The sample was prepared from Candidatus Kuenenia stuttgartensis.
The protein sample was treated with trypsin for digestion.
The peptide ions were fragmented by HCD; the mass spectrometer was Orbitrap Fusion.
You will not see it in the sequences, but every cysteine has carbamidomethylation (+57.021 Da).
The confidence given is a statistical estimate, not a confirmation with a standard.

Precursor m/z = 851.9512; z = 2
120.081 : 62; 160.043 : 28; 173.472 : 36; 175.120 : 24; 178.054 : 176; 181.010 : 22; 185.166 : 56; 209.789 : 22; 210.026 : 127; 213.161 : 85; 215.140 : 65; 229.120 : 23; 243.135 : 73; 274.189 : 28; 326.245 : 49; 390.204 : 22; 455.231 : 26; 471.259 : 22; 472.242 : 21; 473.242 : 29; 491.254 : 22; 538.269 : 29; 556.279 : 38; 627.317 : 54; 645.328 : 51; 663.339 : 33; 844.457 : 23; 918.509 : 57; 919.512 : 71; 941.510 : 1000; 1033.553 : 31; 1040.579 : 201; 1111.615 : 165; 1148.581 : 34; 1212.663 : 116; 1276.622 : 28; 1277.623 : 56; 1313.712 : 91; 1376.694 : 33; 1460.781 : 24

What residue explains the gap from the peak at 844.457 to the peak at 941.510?
A residue mass of 97.053, that of proline (P), matches the observed gap of 97.053.

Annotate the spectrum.
175.12 y1, 274.19 y2, 844.46 y7, 941.51 y8, 471.26 y8^2, 1040.58 y9, 1111.62 y10, 1212.66 y11, 1313.71 y12, 1460.78 y13, 243.14 b2, 390.20 b3, 491.25 b4, 663.34 b6, 473.24 b4-H2O, 645.33 b6-H2O, 215.14 a2, 229.12 int. EV, 120.08 F immonium

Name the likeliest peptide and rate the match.
ELFTTAVPALQEEVR
Confidence: 99%
Other candidates: none found

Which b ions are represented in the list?
b2, b3, b4 and b6.

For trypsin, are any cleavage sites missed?
Zero.

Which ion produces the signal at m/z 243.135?
That's b2 at m/z 243.135, in other words the first 2 residues (EL), charge 1+.